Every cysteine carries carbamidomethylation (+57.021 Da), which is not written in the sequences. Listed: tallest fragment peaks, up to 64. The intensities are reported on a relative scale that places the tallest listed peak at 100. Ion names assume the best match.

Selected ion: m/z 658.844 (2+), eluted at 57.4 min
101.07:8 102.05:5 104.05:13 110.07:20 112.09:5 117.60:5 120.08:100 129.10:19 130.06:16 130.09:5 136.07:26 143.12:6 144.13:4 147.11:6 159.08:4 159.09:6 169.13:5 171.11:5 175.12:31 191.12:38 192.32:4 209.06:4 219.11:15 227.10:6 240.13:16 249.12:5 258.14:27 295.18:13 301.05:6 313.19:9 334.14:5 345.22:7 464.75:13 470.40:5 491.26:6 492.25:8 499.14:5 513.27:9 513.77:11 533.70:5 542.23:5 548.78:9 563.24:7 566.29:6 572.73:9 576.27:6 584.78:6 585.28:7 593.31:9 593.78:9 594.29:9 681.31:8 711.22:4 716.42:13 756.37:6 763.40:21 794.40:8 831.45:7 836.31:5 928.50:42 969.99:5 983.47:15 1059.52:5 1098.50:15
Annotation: [(175.12, "y1"), (716.42, "y6"), (831.45, "y7"), (928.50, "y8"), (464.75, "y8^2"), (1059.52, "y9"), (258.14, "b3"), (240.13, "b3-H2O"), (129.10, "a2"), (102.05, "imm. E"), (104.05, "imm. M"), (112.09, "imm. R-NH3")]
Assignment: VGTMPDESILVR (prob. 0.90)
Modified residues: none
Elemental formula: C56H97N15O19S
Share of listed intensity explained: 26%
Bonds covered: 5 of 11
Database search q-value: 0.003
Protein: Phospholipase/carboxylesterase/thioesterase domain-containing protein (NITMOv2_3189, A0A0K2GF54)
Location: 82-93
Species: Nitrospira moscoviensis
Observed mass: 1315.673 Da

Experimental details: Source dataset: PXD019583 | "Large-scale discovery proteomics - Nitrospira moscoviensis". The biological material was derived from Nitrospira moscoviensis. Conditions of this sample: run type: fraction series; strain: M-1; genome: NZ_CP011801.1; material: cells; medium: NOB mineral salts medium with nitrite; setting: membrane bioreactor, steady state; extract: soluble protein fraction, high pH reversed-phase fractionated; fraction: high pH fraction 4. Peptides were produced with trypsin as the protease. The mass spectrometer used for acquisition was Q Exactive.